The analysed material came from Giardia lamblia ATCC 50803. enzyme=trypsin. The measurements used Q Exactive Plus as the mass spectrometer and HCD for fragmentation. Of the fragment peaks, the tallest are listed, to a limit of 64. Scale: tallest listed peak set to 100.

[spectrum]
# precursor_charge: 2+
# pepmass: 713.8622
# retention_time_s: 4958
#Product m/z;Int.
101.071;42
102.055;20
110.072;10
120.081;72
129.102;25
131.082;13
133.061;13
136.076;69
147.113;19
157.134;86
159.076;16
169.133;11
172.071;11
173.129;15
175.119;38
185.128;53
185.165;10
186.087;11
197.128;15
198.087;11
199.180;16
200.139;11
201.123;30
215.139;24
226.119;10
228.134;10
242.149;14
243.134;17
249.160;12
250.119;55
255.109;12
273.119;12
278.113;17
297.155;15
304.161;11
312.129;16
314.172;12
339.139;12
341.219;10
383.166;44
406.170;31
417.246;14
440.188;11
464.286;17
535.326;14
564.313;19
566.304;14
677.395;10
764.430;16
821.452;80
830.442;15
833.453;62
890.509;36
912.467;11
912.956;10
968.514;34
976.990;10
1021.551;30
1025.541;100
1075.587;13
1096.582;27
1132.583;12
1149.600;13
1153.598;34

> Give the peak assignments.
imm. Q = 101.071; imm. F = 120.081; y1-H2O = 129.102; imm. Y = 136.076; y1 = 147.113; internal-IAG = 242.149; a2 = 250.119; b2 = 278.113; b3 = 406.170; y8 2+ = 417.246; y4 = 464.286; y5 = 535.326; y9 = 890.509; y10 = 1021.551; y11-NH3 = 1132.583; y11 = 1149.600

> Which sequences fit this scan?
NYQMGANIAGFLK
Confidence in the match: 99%

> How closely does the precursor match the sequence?
Using the theoretical m/z of 713.8610, one obtains an error of +1.7 ppm.

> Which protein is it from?
NADP-specific glutamate dehydrogenase (P28724, Giardia intestinalis), residues 426 to 438; number of other genes with the same peptide: 3.